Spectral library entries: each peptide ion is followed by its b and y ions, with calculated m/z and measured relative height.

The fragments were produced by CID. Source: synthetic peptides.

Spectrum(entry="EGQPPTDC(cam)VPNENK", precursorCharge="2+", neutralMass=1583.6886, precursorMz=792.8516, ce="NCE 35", peaks=[(261.156, 3, "y2"), (315.130, 18, "b3"), (390.198, 11, "y3"), (412.183, 6, "b4"), (488.214, 6, "y8^2"), (504.241, 11, "y4"), (601.294, 439, "y5"), (610.283, 19, "b6"), (635.790, 999, "y11^2"), (700.362, 58, "y6"), (725.310, 20, "b7"), (728.330, 27, "y13^2"), (860.393, 56, "y7"), (885.341, 10, "b8"), (975.420, 36, "y8"), (984.409, 135, "b9"), (1076.468, 3, "y9"), (1081.462, 3, "b10"), (1173.521, 44, "y10"), (1270.573, 227, "y11"), (1324.547, 23, "b12"), (1438.590, 9, "b13")])

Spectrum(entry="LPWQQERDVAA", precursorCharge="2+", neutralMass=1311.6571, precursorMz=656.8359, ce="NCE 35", peaks=[(211.144, 23, "b2"), (260.160, 3, "y3"), (266.148, 3, "y5^2"), (375.187, 5, "y4"), (397.223, 46, "b3"), (458.728, 3, "y8^2"), (469.746, 18, "b7^2"), (525.282, 64, "b4"), (527.259, 430, "b8^2"), (531.289, 74, "y5"), (551.767, 99, "y9^2"), (576.793, 691, "b9^2"), (600.294, 423, "y10^2"), (612.312, 999, "b10^2"), (660.331, 5, "y6"), (782.383, 31, "b6"), (788.390, 156, "y7"), (916.448, 117, "y8"), (938.484, 23, "b7"), (1053.511, 42, "b8"), (1102.528, 145, "y9"), (1152.580, 82, "b9"), (1199.580, 11, "y10"), (1223.617, 4, "b10")])

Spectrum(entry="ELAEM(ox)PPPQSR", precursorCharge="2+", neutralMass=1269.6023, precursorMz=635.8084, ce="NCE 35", peaks=[(243.134, 8, "b2"), (262.151, 21, "y2"), (292.661, 7, "y5^2"), (314.171, 9, "b3"), (341.188, 28, "y6^2"), (390.210, 16, "y3"), (414.705, 73, "y7^2"), (443.214, 22, "b4"), (479.227, 35, "y8^2"), (487.262, 26, "y4"), (514.745, 94, "y9^2"), (571.287, 8, "y10^2"), (584.315, 79, "y5"), (590.249, 237, "b5"), (681.368, 999, "y6"), (687.302, 19, "b6"), (784.355, 6, "b7"), (828.403, 106, "y7"), (881.407, 3, "b8"), (957.446, 29, "y8"), (1009.466, 14, "b9"), (1028.483, 22, "y9"), (1096.498, 5, "b10"), (1141.567, 1, "y10")])

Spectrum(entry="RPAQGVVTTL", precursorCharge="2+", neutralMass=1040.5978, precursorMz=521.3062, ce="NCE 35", peaks=[(233.150, 311, "y2"), (254.161, 78, "b2"), (305.177, 5, "b6^2"), (325.198, 26, "b3"), (334.197, 278, "y3"), (354.711, 54, "b7^2"), (405.235, 140, "b8^2"), (433.266, 258, "y4"), (453.257, 55, "b4"), (455.759, 999, "b9^2"), (510.278, 8, "b5"), (532.334, 3, "y5"), (589.356, 25, "y6"), (609.347, 390, "b6"), (708.415, 757, "b7"), (717.414, 20, "y7"), (788.451, 62, "y8"), (809.463, 518, "b8"), (910.510, 97, "b9")])

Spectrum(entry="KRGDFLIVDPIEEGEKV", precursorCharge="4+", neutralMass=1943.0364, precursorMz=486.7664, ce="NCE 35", peaks=[(143.105, 1, "b2^2"), (153.089, 1, "b4^3"), (188.116, 2, "y3^2"), (202.112, 1, "b5^3"), (216.626, 1, "y4^2"), (229.130, 11, "b4^2"), (246.181, 39, "y2"), (277.501, 2, "b7^3"), (281.148, 19, "y5^2"), (285.203, 5, "b2"), (310.524, 3, "b8^3"), (342.225, 8, "b3"), (345.669, 162, "y6^2"), (348.866, 8, "b9^3"), (359.206, 12, "b6^2"), (375.224, 18, "y3"), (381.217, 63, "b10^3"), (402.211, 10, "y7^2"), (415.748, 24, "b7^2"), (432.245, 164, "y4"), (450.737, 25, "y8^2"), (457.252, 26, "b4"), (461.926, 304, "b12^3"), (465.282, 54, "b8^2"), (504.940, 61, "b13^3"), (508.251, 6, "y9^2"), (522.795, 219, "b9^2"), (523.947, 66, "b14^3"), (561.288, 183, "y5"), (566.961, 17, "b15^3"), (571.322, 999, "b10^2"), (604.320, 13, "b5"), (614.327, 20, "y11^2"), (627.864, 727, "b11^2"), (670.869, 90, "y12^2"), (690.330, 448, "y6"), (692.385, 268, "b12^2"), (717.404, 3, "b6"), (744.403, 5, "y13^2"), (756.906, 7, "b13^2"), (785.417, 9, "b14^2"), (803.415, 4, "y7"), (830.427, 1, "y15^2"), (830.488, 1, "b7"), (849.938, 109, "b15^2"), (900.467, 1, "y8"), (929.557, 1, "b8"), (1044.584, 2, "b9"), (1141.636, 1, "b10")])

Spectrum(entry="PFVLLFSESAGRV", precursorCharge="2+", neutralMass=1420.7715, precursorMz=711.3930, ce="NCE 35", peaks=[(245.128, 59, "b2"), (274.187, 19, "y2"), (331.209, 59, "y3"), (344.197, 118, "b3"), (402.246, 64, "y4"), (457.281, 119, "b4"), (483.256, 1, "y9^2"), (489.278, 134, "y5"), (570.365, 224, "b5"), (589.332, 11, "y11^2"), (618.321, 120, "y6"), (652.854, 999, "b12^2"), (705.353, 118, "y7"), (717.433, 30, "b6"), (804.465, 56, "b7"), (852.421, 440, "y8"), (933.508, 53, "b8"), (965.505, 189, "y9"), (1020.540, 44, "b9"), (1078.589, 126, "y10"), (1091.577, 24, "b10"), (1148.599, 28, "b11"), (1177.658, 68, "y11"), (1304.700, 5, "b12"), (1324.726, 4, "y12")])

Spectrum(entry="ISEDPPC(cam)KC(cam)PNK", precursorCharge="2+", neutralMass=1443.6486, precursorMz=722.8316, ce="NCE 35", peaks=[(261.156, 13, "y2"), (330.166, 9, "b3"), (358.208, 34, "y3"), (403.686, 2, "y6^2"), (445.193, 150, "b4"), (452.212, 42, "y7^2"), (464.216, 4, "b8^2"), (500.739, 999, "y8^2"), (518.239, 35, "y4"), (542.246, 12, "b5"), (544.231, 16, "b9^2"), (558.252, 28, "y9^2"), (622.774, 47, "y10^2"), (639.298, 9, "b6"), (646.334, 19, "y5"), (649.779, 29, "b11^2"), (666.290, 67, "y11^2"), (799.329, 18, "b7"), (806.365, 11, "y6"), (903.418, 54, "y7"), (927.424, 22, "b8"), (1000.470, 468, "y8"), (1087.455, 16, "b9"), (1115.497, 14, "y9"), (1184.507, 2, "b10"), (1244.540, 8, "y10"), (1298.550, 14, "b11"), (1331.572, 1, "y11")])

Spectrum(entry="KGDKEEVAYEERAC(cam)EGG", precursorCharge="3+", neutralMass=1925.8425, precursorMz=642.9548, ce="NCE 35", peaks=[(186.124, 2, "b2"), (215.126, 6, "b4^2"), (262.103, 45, "y3"), (279.648, 11, "b5^2"), (301.151, 67, "b3"), (325.140, 17, "y6^2"), (344.169, 21, "b6^2"), (393.703, 46, "b7^2"), (422.134, 76, "y4"), (429.222, 165, "b8^2"), (429.246, 165, "b4"), (454.182, 36, "y8^2"), (493.171, 113, "y5"), (510.753, 179, "b9^2"), (535.714, 143, "y9^2"), (558.288, 53, "b5"), (571.233, 101, "y10^2"), (575.275, 216, "b10^2"), (620.767, 210, "y11^2"), (649.272, 100, "y6"), (685.288, 33, "y12^2"), (687.331, 73, "b6"), (717.847, 212, "b12^2"), (749.809, 21, "y13^2"), (753.365, 479, "b13^2"), (778.315, 301, "y7"), (786.399, 147, "b7"), (813.857, 72, "y14^2"), (833.380, 676, "b14^2"), (857.436, 188, "b8"), (871.370, 59, "y15^2"), (897.902, 999, "b15^2"), (899.881, 399, "y16^2"), (907.357, 303, "y8"), (926.413, 77, "b16^2"), (1020.500, 43, "b9"), (1070.421, 208, "y9"), (1141.458, 64, "y10"), (1149.542, 12, "b10"), (1240.526, 5, "y11"), (1278.585, 3, "b11"), (1369.569, 3, "y12"), (1498.611, 2, "y13")])

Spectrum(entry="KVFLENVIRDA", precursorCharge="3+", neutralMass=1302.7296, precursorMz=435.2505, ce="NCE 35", peaks=[(205.082, 21, "y2"), (237.637, 82, "y4^2"), (287.171, 62, "y5^2"), (309.186, 22, "b5^2"), (344.193, 128, "y6^2"), (361.183, 220, "y3"), (366.208, 91, "b6^2"), (375.239, 15, "b3"), (408.714, 4, "y7^2"), (415.742, 856, "b7^2"), (465.256, 3, "y8^2"), (474.267, 999, "y4"), (488.323, 25, "b4"), (538.790, 11, "y9^2"), (550.335, 34, "b9^2"), (573.336, 81, "y5"), (607.848, 37, "b10^2"), (617.366, 86, "b5"), (687.378, 17, "y6"), (731.409, 183, "b6"), (830.477, 45, "b7")])

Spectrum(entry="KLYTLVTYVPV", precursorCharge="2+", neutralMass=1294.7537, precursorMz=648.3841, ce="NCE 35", peaks=[(215.139, 339, "y2"), (242.186, 1, "b2"), (310.194, 1, "b5^2"), (314.207, 30, "y3"), (405.250, 4, "b3"), (477.271, 6, "y4"), (491.784, 6, "b8^2"), (506.297, 5, "b4"), (541.318, 29, "b9^2"), (578.318, 54, "y5"), (589.845, 55, "b10^2"), (619.381, 31, "b5"), (677.387, 16, "y6"), (718.450, 115, "b6"), (790.471, 2, "y7"), (819.497, 18, "b7"), (891.519, 4, "y8"), (982.561, 66, "b8"), (1054.582, 2, "y9"), (1081.629, 999, "b9"), (1167.666, 1, "y10"), (1178.682, 1, "b10")])

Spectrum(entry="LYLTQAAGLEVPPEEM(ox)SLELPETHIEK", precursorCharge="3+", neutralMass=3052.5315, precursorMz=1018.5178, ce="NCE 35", peaks=[(314.177, 1, "y5^2"), (389.239, 4, "y3"), (390.239, 5, "b3"), (427.224, 2, "y7^2"), (483.766, 4, "y8^2"), (491.286, 7, "b4"), (526.298, 3, "y4"), (548.288, 2, "y9^2"), (604.830, 3, "y10^2"), (619.345, 14, "b5"), (627.346, 8, "y5"), (648.346, 14, "y11^2"), (690.382, 21, "b6"), (721.863, 3, "y12^2"), (756.389, 3, "y6"), (761.419, 30, "b7"), (786.385, 11, "y13^2"), (818.441, 24, "b8"), (853.441, 91, "y7"), (899.432, 17, "y15^2"), (931.525, 59, "b9"), (947.959, 999, "y16^2"), (966.525, 37, "y8"), (997.493, 240, "y17^2"), (1060.567, 39, "b10"), (1062.014, 250, "y18^2"), (1095.568, 15, "y9"), (1118.556, 110, "y19^2"), (1147.067, 403, "y20^2"), (1159.636, 163, "b11"), (1182.586, 255, "y21^2"), (1208.652, 6, "y10"), (1218.104, 184, "y22^2"), (1256.688, 2, "b12"), (1282.133, 16, "y23^2"), (1295.684, 4, "y11"), (1332.657, 80, "y24^2"), (1333.157, 80, "b24^2"), (1353.741, 8, "b13"), (1389.199, 33, "y25^2"), (1389.699, 56, "b25^2"), (1442.720, 3, "y12"), (1454.220, 9, "b26^2"), (1470.731, 2, "y26^2"), (1482.784, 3, "b14"), (1571.762, 1, "y13"), (1611.826, 1, "b15"), (1758.862, 2, "b16"), (1797.858, 1, "y15"), (1845.894, 1, "b17"), (1894.910, 8, "y16"), (1958.978, 1, "b18"), (1993.979, 1, "y17")])